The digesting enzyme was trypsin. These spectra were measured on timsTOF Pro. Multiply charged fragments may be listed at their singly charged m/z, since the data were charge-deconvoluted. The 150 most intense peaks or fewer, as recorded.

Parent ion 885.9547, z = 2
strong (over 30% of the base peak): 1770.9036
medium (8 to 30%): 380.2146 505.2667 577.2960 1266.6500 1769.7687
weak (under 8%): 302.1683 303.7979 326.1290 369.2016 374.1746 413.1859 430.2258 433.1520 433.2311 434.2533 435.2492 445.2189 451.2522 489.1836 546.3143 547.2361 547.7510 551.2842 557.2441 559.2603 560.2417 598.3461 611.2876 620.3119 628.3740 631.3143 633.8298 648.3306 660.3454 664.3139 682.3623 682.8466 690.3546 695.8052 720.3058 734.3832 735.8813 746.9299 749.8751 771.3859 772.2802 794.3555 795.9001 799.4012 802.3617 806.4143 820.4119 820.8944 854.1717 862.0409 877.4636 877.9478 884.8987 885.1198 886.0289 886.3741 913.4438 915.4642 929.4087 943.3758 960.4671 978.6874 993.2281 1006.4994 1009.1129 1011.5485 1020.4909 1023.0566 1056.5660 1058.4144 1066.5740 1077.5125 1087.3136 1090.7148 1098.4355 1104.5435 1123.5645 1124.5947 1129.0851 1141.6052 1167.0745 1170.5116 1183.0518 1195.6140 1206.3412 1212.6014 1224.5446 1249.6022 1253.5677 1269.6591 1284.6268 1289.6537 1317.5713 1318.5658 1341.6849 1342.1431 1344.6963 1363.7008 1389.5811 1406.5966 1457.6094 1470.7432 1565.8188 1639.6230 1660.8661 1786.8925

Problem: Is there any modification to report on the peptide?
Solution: Yes, lactylation on K2.

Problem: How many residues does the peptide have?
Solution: 15 residues in total.

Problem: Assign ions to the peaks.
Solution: 505.2667 = y4; 913.4438 = y8; 1341.6849 = y12; 302.1683 = b2; 430.2258 = b3; 577.2960 = b4; 648.3306 = b5; 1066.5740 = b9; 1195.6140 = b10; 1266.6500 = b11; 633.8298 = b11^2; 1363.7008 = b12; 682.3623 = b12^2; 820.4119 = b14^2; 631.3143 = b5-NH3; 1770.9036 = p; 374.1746 = internal-PEF

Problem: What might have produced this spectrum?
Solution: TK[+72.0211]QFAPIHAEAPEFI
Certainty: fairly confident, 90%
Alternative assignments: none close

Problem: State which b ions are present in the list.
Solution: b2, b3, b4, b5, b9, b10, b11, b12 and b14.

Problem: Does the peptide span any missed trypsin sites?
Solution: None.

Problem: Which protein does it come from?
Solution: ATP synthase F(1) complex catalytic subunit beta, mitochondrial (Atp5f1b, P56480), residues 160 to 174.